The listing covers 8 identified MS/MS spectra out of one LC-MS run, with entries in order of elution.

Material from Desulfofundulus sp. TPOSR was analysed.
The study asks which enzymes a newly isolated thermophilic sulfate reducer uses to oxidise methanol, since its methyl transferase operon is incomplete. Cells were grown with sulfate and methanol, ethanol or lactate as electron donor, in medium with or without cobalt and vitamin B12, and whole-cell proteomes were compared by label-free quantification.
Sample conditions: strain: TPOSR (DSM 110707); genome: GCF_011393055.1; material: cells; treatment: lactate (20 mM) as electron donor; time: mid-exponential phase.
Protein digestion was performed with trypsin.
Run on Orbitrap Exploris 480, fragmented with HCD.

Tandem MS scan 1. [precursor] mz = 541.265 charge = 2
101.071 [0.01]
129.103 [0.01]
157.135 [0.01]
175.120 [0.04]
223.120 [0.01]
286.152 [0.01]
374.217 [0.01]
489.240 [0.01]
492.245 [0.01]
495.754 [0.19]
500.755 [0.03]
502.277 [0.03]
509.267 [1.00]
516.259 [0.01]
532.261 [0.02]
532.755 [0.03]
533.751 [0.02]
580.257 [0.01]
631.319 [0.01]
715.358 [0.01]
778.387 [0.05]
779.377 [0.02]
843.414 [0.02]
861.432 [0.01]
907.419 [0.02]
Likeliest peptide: M(ox)RFEQAQR, 90%
Calculated monoisotopic mass: 1080.5135 Da
Stretches of unproven order: M1-R2, A6-Q7
Matched peaks:
101.071: imm Q
175.120: y1
286.152: y2-17
374.217: y3
502.277: y4
509.267: precursor-64^2
516.259: b4-64
532.261: precursor-18^2
532.755: precursor-17^2
580.257: b4
631.319: y5
715.358: b6-64
778.387: y6
843.414: b7-64
907.419: b7

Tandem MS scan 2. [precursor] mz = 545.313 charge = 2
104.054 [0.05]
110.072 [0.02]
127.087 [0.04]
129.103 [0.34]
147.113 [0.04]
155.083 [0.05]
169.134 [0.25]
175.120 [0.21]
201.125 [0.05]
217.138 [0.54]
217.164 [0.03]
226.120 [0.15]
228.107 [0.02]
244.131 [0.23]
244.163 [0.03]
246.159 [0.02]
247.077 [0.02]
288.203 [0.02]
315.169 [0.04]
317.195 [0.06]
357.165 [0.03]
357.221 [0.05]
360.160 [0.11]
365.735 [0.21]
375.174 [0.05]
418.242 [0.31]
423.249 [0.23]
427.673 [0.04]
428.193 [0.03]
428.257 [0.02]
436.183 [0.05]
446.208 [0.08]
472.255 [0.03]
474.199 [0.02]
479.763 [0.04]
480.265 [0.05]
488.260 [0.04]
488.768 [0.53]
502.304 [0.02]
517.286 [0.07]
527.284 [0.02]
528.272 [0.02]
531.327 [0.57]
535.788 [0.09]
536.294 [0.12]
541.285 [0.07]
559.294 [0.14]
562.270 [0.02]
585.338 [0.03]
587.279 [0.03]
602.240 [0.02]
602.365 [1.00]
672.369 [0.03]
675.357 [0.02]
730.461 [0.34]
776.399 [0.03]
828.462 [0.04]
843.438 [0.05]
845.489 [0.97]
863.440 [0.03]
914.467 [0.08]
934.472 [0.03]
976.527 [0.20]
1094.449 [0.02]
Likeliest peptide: IMDKAITAAR, 99%
Calculated monoisotopic mass: 1088.6012 Da
Stretches of unproven order: none
Matched peaks:
104.054: imm M
175.120: y1
217.138: a2
244.131: DK internal
246.159: y2
247.077: MD internal
315.169: DKA internal
317.195: y3
357.221: y7-17^2
360.160: b3
365.735: y7^2
375.174: MDK internal
418.242: y4
423.249: y8^2
446.208: MDKA internal
479.763: y9-18^2
480.265: y9-18^2 isotope
488.260: b4
488.768: y9^2
531.327: y5
541.285: b5-18
559.294: b5
585.338: y6-17
602.365: y6
730.461: y7
828.462: y8-17
845.489: y8
976.527: y9

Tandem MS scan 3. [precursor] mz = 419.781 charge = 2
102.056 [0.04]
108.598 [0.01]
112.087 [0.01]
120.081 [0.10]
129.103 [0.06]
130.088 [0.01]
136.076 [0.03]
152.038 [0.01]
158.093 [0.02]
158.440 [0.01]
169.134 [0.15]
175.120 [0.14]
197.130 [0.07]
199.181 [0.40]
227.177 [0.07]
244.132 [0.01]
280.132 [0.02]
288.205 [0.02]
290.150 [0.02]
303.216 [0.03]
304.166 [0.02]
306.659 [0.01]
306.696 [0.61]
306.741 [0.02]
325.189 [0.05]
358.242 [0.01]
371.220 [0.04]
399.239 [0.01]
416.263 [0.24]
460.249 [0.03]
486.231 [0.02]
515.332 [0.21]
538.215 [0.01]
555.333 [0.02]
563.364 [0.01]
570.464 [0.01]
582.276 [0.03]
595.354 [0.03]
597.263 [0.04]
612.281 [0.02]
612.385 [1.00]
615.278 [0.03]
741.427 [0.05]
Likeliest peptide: LIPVQIR, 99%
Calculated monoisotopic mass: 837.5436 Da
Stretches of unproven order: none
Matched peaks:
112.087: imm R-17
158.093: y1-17
169.134: PV-28 internal
175.120: y1
197.130: PV internal
199.181: a2
227.177: b2
288.205: y2
306.696: y5^2
325.189: PVQ internal
399.239: y3-17
416.263: y3
515.332: y4
595.354: y5-17
612.385: y5

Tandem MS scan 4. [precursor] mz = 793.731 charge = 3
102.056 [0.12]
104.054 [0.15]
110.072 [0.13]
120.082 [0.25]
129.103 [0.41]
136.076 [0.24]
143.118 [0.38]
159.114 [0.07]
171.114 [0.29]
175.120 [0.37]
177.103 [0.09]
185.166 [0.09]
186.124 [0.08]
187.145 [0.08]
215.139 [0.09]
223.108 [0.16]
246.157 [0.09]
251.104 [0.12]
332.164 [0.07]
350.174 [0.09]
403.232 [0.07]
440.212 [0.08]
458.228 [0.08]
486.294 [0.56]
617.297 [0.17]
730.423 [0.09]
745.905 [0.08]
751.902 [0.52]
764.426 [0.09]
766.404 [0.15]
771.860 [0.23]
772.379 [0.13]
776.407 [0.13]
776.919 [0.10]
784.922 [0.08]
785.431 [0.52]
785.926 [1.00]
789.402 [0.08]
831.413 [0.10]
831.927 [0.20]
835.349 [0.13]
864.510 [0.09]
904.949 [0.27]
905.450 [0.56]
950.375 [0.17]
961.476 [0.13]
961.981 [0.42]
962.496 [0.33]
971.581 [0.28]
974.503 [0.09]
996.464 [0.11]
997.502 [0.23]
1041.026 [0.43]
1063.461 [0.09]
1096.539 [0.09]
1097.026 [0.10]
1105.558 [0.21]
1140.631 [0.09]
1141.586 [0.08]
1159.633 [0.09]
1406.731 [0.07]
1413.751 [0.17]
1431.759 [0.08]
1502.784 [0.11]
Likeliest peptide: GLESAIFNEMEHYKKQVEAR, 90%
Calculated monoisotopic mass: 2378.1689 Da
Stretches of unproven order: G1-L2, E3-A5, N8-E9, M10-K14, K15-E18
Matched peaks:
102.056: imm E
104.054: imm M
110.072: imm H
120.082: imm F
136.076: imm Y
143.118: a2
171.114: b2
175.120: y1
246.157: y2
440.212: b5-18
458.228: b5
730.423: y6
831.413: y13^2
904.949: y14^2
905.450: y14^2 isotope
961.476: b9
1096.539: y18-17^2
1140.631: y9-18

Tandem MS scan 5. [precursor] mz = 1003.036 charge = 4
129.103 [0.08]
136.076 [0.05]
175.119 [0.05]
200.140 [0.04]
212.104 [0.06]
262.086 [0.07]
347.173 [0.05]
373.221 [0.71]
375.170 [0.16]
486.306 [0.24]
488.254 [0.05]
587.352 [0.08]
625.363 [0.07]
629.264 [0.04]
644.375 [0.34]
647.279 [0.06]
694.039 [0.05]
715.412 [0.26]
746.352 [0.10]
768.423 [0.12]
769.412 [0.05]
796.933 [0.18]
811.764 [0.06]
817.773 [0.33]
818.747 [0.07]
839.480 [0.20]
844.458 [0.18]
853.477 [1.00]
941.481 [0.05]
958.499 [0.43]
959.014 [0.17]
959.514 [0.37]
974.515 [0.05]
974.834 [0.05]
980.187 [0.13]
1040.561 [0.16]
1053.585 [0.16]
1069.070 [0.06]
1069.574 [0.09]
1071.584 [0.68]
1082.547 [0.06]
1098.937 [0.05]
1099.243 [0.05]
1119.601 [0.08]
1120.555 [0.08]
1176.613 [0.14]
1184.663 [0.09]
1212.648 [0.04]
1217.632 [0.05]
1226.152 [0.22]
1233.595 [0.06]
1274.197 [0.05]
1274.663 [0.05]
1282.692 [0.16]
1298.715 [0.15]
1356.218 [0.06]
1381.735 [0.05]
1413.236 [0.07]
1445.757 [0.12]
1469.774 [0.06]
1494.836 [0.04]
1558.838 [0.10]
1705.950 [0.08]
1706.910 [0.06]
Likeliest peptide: KFADILKNHPVTGQGLPNYGTNVLM(ox)NVINEAGTLPTR, 90%
Calculated monoisotopic mass: 4008.0891 Da
Stretches of unproven order: K1-V27, P35-T36
Matched peaks:
136.076: imm Y
175.119: y1
373.221: y3
375.170: PNY internal
486.306: y4
488.254: LPNY internal
587.352: y5
644.375: y6
647.279: PNYGTN internal
715.412: y7
844.458: y8
941.481: y9-17
958.499: y9
980.187: b27^3
1071.584: y10
1469.774: b27^2

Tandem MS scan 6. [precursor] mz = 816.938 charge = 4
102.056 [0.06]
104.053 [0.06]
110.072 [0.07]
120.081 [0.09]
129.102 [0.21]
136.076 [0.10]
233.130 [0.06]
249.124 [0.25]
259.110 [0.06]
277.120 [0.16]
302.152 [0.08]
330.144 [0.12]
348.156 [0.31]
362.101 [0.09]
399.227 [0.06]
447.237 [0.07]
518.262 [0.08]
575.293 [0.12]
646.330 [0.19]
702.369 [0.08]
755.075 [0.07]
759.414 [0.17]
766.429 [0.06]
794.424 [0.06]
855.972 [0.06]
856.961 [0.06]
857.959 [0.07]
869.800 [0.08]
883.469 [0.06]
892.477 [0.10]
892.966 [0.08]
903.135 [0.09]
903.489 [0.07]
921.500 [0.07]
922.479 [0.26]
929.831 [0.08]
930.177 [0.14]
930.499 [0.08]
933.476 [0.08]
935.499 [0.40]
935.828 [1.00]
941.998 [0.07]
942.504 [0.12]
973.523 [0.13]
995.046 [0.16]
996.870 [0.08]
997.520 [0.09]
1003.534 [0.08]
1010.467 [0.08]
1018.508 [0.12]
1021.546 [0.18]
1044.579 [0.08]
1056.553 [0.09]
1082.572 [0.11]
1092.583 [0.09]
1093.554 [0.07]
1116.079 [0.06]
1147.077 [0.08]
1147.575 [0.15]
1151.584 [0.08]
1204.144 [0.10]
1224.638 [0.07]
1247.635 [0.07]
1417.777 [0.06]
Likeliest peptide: EFALPTLSIEGLKSLYDTGHAVYLAGAGNTR, 90%
Calculated monoisotopic mass: 3263.6826 Da
Stretches of unproven order: E1-F2, T6-I9, G11-L12, S14-H20, G26-A27, G28-R31
Matched peaks:
102.056: a1
110.072: imm H
120.081: imm F
136.076: imm Y
249.124: a2
259.110: b2-18
277.120: b2
330.144: b3-18
348.156: b3
399.227: PTLS internal
447.237: y4
575.293: y6
646.330: y7
759.414: y8
903.135: y26^3
922.479: y9
930.499: b17-18^2
933.476: y18^2
935.499: y27^3
935.828: y27^3 isotope
996.870: y29^3
997.520: y19^2
1003.534: y10-18
1021.546: y10
1082.572: y21^2
1092.583: y11
1147.077: y22^2
1147.575: y22^2 isotope

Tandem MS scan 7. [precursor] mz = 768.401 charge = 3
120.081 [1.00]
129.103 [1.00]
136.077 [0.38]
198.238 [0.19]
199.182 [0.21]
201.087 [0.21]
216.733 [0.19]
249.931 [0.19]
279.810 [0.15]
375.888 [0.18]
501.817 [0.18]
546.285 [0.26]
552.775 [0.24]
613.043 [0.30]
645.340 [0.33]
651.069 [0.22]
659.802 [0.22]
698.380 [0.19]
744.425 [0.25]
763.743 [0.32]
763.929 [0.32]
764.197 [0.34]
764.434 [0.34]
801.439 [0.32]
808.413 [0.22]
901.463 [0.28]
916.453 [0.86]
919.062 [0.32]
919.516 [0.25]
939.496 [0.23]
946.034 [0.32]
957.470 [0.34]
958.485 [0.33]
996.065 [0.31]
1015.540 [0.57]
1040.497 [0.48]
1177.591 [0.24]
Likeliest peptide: NVGKGGDDTLFALVDGVVSFHR, 90%
Calculated monoisotopic mass: 2302.1706 Da
Stretches of unproven order: N1-L10, A12-L13, S19-R22
Matched peaks:
120.081: imm F
546.285: y4
552.775: b11^2
645.340: y5
744.425: y6
801.439: y7
916.453: y8
957.470: b10
1015.540: y9

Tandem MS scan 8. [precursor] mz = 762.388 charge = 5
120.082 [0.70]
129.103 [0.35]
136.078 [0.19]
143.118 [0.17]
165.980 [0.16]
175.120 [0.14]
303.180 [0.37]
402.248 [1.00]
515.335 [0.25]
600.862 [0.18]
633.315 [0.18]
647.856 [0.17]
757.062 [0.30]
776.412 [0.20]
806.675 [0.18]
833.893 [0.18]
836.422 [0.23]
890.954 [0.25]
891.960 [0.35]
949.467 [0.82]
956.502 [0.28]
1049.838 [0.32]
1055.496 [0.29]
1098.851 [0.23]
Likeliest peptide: TLDMRELAKHVMEDLDPDFYQKINAGDFIVAGR, 90%
Calculated monoisotopic mass: 3806.8760 Da
Stretches of unproven order: T1-V11, M12-L15, P17-D18, Y20-F28, A31-G32
Matched peaks:
120.082: imm F
136.078: imm Y
175.120: y1
303.180: y3
402.248: y4
515.335: y5
633.315: b16^3
647.856: b11^2
776.412: y14^2
891.960: b15^2
949.467: b16^2
1055.496: b18^2